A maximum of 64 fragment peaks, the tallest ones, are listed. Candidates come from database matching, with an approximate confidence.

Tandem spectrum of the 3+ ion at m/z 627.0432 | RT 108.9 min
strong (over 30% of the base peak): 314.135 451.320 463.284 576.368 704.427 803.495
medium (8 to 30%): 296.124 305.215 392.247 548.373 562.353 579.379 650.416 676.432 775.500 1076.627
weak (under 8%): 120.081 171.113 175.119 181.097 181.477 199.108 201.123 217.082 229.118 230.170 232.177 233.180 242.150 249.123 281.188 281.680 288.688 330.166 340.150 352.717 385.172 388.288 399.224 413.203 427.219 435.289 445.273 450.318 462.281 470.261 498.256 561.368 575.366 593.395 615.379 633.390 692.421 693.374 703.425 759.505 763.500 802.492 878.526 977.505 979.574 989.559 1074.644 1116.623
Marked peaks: y1 +K(tmtpro) at 451.320 | y2 +Q at 579.379 | y3 +A at 650.416 | y4 +L at 763.500 | y5 +D at 878.526 | y6 +T at 979.574 | y7 +P at 1076.627 | b1 +(tmtpro)-S at 392.247 | b2 +A at 463.284 | b3 +I at 576.368 | b4 +Q at 704.427 | b5 +V at 803.495 | b8 +PTD at 1116.623 | y2-H2O at 561.368 | y2-NH3 at 562.353 | y2-NH3^2 at 281.680 | y3-NH3 at 633.390 | b2-H2O at 445.273 | a2 at 435.289 | a3 at 548.373 | a4 at 676.432 | a5 at 775.500 | internal-PT-CO at 171.113 | internal-PT-H2O at 181.097 | internal-PT at 199.108 | internal-DL-CO at 201.123 | internal-TD at 217.082 | internal-DL at 229.118 | internal-IQ at 242.150 | internal-PTD-H2O at 296.124 | internal-PTD at 314.135 | internal-TDL at 330.166 | internal-VPTD at 413.203 | internal-PTDL at 427.219 | internal-PTDLA at 498.256 | cleaved tag at 305.215
Leading candidate: (tmtpro)-SAIQVPTDLAQK(tmtpro), 99%
Modified residues: a TMTpro tag on the N-terminus and a TMTpro tag on K12
Precursor error: +0.3 ppm
Share of listed intensity explained: 86%
Backbone bonds with an ion: 11 of 11
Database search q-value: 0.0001
Measured neutral mass: 1878.108 Da
Residues whose order the peaks leave open: none

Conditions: Species in the dataset: Homo sapiens and Mus musculus. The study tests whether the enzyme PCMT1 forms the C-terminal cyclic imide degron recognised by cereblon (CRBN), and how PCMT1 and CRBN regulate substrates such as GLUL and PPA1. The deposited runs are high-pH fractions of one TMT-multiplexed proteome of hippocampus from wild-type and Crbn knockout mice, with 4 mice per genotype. Conditions of this sample: run type: fraction series; material: hippocampus; tmt channels: wild type and Crbn knockout mice (4 each); fraction: 14. For digestion, trypsin was used. Fragmentation by HCD; spectra measured on Orbitrap Eclipse.